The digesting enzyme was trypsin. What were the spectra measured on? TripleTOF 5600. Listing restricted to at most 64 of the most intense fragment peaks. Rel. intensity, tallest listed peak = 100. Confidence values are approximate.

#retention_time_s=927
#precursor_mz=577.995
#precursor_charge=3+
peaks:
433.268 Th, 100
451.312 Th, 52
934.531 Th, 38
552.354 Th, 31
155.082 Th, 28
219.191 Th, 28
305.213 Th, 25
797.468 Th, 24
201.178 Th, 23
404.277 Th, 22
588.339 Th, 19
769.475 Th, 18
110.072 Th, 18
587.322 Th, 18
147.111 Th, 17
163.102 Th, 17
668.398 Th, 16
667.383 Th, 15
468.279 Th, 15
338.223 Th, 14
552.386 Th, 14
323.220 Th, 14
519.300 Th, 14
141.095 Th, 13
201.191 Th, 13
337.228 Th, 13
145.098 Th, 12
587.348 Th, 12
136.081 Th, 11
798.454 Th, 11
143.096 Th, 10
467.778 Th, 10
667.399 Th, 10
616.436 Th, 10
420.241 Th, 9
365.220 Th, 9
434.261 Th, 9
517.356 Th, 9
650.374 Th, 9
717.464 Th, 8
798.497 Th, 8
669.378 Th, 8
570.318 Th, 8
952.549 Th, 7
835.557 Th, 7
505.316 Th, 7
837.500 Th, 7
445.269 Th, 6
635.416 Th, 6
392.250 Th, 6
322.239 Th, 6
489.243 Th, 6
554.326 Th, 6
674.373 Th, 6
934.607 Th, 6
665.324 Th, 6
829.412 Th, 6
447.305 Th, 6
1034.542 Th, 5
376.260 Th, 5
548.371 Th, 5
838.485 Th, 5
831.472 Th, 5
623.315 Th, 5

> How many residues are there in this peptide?
11 residues in total.

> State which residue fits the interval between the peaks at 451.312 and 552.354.
The two peaks differ by 101.042; this matches threonine (T), residue mass 101.048.

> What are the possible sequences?
1. [iTRAQ8plex]-EPGPLPGIN[Deamidated]TK[iTRAQ8plex] (prob. 98%)

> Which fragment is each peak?
451.312 = y(1), 552.354 = y(2), 667.399 = y(3), 837.500 = y(5), 934.531 = y(6), 467.778 = y(6)^2, 434.261 = b(1), 588.339 = b(3), 798.454 = b(5), 952.549 = b(7), 650.374 = y(3)-NH3, 570.318 = b(3)-H2O, 667.383 = b(4)-H2O, 365.220 = internal PGPL, 519.300 = internal PGPLPG, 305.213 = intact tag